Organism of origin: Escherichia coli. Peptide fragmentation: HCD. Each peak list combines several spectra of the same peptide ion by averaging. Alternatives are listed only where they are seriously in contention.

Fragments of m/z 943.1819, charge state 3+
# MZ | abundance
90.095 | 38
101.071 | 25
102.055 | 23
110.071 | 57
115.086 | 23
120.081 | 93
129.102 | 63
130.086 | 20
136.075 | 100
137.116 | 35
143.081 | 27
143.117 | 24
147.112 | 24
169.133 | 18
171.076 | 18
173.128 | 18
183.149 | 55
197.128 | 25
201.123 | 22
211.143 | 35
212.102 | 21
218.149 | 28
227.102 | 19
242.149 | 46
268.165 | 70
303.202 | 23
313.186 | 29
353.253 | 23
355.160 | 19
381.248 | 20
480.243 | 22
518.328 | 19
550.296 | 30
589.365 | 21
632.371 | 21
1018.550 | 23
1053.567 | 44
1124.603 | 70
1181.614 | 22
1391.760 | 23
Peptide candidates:
#1 GALALVERNEAPLGIVY[+43.0058]GSDAVASKGVK	highly likely, 90%
Modifications: carbamylation on Y17; Elemental formula: C124H207N35O40; Matched intensity: 48%; Organism: Escherichia coli
Assigned peaks: [(101.07, "a2+"), (102.06, "imm E"), (129.10, "y1-H2O+"), (130.09, "y1-NH3+"), (136.08, "imm Y"), (147.11, "y1+"), (242.15, "b3+"), (268.17, "int PLG"), (303.20, "y3+"), (313.19, "b4+"), (381.25, "int PLGI"), (518.33, "y5+"), (589.37, "y6+"), (1018.55, "y11+"), (1053.57, "b10+"), (1124.60, "b11+"), (1391.76, "b14+")]